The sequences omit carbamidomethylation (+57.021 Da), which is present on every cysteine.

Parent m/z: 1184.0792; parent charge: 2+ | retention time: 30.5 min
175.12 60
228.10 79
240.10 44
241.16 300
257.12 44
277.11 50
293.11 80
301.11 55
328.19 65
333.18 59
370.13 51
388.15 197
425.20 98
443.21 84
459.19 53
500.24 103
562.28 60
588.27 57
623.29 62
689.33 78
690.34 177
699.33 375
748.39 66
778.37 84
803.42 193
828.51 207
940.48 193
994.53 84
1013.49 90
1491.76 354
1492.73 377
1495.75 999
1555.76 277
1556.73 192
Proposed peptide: [+27.9949]-LVSDGQALPEM[+15.9949]EIHLQTNAEK
Confidence: probable
Competing matches: none
Precursor mass error: +0.6 ppm
Intensity explained: 43%
Bond coverage: 10 of 20
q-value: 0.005
From protein: Heat shock protein 75 kDa, mitochondrial (TRAP1, Q12931)
Observed mass: 2366.144 Da
Residues the ladder does not order: L1-V2, Q6-A7, P9-I13, T17-K21
Fragment ions: [(699.33, "b(7)"), (241.16, "b(2)"), (1555.76, "y(13)"), (388.15, "internal SDGQ"), (940.48, "y(8)"), (803.42, "y(7)"), (690.34, "y(6)"), (500.24, "b(5)"), (425.20, "b(4)-H2O"), (443.21, "b(4)"), (778.37, "y(13)++"), (328.19, "b(3)"), (562.28, "y(5)"), (301.11, "internal DGQ"), (257.12, "internal GQA")]

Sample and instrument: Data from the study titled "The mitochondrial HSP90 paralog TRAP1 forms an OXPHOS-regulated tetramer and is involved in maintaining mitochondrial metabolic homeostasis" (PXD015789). Sample from Homo sapiens. Conditions of this sample: strain: HEK293T; material: mitochondrial lysate pull-down; treatment: bait: TRAP1 ΔStrap (hyperactive ATPase). The sample was digested using trypsin. How were the spectra acquired? On Q Exactive, using HCD.